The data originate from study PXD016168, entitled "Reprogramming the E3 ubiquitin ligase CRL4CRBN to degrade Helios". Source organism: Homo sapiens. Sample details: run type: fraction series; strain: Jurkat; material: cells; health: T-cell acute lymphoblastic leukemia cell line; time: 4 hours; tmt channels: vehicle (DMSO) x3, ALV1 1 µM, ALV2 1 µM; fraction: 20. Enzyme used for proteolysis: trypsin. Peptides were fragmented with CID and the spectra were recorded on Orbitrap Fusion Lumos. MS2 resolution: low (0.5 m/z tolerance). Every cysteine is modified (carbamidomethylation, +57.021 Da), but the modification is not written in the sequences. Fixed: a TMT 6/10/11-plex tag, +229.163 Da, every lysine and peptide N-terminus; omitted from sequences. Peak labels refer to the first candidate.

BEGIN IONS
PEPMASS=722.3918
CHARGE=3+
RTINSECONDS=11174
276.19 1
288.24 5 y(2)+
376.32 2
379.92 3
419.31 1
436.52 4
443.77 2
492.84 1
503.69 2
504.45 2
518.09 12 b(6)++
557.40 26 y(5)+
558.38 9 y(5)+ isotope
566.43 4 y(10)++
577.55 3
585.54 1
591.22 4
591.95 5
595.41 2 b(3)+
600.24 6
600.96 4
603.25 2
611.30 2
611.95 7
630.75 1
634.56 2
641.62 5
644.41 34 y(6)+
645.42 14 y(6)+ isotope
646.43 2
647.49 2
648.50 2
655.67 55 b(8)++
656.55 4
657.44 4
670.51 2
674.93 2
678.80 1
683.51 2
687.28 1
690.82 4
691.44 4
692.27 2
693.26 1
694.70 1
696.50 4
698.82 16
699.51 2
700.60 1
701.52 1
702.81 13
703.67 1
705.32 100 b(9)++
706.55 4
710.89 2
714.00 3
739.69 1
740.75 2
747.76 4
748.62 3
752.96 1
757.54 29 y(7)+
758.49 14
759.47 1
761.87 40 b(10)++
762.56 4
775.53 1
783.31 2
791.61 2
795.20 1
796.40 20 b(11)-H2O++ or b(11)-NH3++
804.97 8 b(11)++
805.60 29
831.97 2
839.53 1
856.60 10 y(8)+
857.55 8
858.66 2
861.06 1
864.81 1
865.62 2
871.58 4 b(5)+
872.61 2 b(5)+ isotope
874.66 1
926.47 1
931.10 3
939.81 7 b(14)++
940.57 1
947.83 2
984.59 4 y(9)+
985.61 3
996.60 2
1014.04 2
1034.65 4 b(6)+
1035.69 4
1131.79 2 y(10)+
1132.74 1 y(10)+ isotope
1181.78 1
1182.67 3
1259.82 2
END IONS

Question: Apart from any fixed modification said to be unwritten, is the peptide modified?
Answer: No.

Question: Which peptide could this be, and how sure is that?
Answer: IHDYLYFQVLSPGDIR
Confidence: 99%